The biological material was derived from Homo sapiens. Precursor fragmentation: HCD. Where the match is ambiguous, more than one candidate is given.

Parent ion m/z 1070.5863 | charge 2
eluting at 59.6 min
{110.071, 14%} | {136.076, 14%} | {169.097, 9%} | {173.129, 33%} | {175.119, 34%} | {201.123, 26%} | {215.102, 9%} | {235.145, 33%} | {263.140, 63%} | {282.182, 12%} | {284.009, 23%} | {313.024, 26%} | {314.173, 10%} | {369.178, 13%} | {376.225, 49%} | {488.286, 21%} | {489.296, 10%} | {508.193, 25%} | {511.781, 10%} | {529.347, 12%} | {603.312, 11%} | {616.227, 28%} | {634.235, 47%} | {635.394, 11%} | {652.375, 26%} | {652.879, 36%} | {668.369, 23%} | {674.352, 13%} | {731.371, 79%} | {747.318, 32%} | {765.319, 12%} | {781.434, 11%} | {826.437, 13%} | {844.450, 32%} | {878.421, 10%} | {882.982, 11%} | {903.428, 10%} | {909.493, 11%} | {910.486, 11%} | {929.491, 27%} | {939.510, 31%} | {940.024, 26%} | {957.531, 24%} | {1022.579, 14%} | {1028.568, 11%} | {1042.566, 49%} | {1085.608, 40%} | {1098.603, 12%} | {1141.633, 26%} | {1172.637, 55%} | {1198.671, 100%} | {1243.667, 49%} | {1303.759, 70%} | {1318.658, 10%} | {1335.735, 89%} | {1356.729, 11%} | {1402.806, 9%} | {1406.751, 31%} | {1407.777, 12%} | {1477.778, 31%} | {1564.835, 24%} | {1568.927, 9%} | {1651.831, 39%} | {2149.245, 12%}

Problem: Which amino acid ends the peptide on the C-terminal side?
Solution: Residue: arginine (R).

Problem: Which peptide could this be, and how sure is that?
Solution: YVLLSSAAHGVLYMSLFIR
Assignment confidence: confident

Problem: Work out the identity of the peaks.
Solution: 1198.671 y10, 1335.735 y11, 263.140 b2, 376.225 b3, 1042.566 y8, 1651.831 y15, 175.119 y1, 173.129 internal LS-CO, 235.145 a2, 844.450 b16-H2O++, 939.510 y17++, 1477.778 y13, 1406.751 y12, 929.491 y7, 201.123 internal LS, 1141.633 y9, 1564.835 y14, 668.369 y11++, 136.076 Imm-Y, 110.071 Imm-H, 826.437 y15++, 1098.603 b11, 882.982 y16++, 1356.729 b13-H2O, 635.394 y5

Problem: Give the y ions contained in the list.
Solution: y1, y5, y7, y8, y9, y10, y11, y12, y13, y14, y15, y16 and y17.

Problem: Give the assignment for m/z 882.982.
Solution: m/z 882.982 is y16++: the last 16 residues (LSSAAHGVLYMSLFIR), charge 2+.

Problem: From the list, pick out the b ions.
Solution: b2, b3 and b11.

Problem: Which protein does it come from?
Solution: Phosphatidylinositol polyphosphate 5-phosphatase type IV (INPP5E, Q9NRR6), residues 360 to 378.